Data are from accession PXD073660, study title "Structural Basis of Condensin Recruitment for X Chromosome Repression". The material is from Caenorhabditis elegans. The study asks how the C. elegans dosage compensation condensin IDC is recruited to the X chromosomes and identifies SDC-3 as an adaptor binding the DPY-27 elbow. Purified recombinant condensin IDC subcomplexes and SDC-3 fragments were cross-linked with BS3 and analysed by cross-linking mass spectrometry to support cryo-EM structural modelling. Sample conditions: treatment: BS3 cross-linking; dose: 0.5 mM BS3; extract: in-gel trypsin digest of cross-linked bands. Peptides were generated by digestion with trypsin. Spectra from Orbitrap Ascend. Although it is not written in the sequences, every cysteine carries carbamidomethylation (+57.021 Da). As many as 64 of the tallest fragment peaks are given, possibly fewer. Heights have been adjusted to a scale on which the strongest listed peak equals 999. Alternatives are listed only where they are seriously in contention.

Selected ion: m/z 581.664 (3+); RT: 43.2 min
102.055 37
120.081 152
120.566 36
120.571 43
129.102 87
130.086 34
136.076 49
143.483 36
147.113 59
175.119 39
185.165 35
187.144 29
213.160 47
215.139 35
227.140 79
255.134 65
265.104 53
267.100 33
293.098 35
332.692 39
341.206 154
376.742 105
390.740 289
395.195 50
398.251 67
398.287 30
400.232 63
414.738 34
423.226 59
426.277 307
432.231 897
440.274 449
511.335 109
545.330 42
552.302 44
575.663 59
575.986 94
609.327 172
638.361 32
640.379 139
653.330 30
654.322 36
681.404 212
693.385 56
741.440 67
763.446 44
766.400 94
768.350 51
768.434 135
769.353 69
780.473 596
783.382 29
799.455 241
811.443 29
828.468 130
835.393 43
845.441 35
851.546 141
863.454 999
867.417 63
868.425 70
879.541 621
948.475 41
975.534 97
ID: RVAALEQFSNLRPNK
Confidence: fairly confident
PTMs: none
Calculated monoisotopic mass: 1741.9588 Da
Explained intensity: 17%
Bonds covered: 8 of 14
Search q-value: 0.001
Protein: Condensin complex subunit capg-1 (capg-1, G5EFJ4)
Species: Caenorhabditis elegans
Peptide ends: one end was not made by the enzyme
Residues whose order the peaks leave open: R1-A4, N10-R12, P13-N14
Identified fragments: 120.081 (b2-NH3 2+), 640.379 (b6), 768.434 (b7), 828.468 (y7), 511.335 (b5), 975.534 (y8), 575.986 (parent-NH3 3+), 129.102 (y1-H2O), 741.440 (y6), 398.251 (b4), 147.113 (y1), 693.385 (b12 2+), 552.302 (y9 2+), 102.055 (E immonium), 414.738 (y7 2+), 130.086 (y1-NH3), 811.443 (y7-NH3)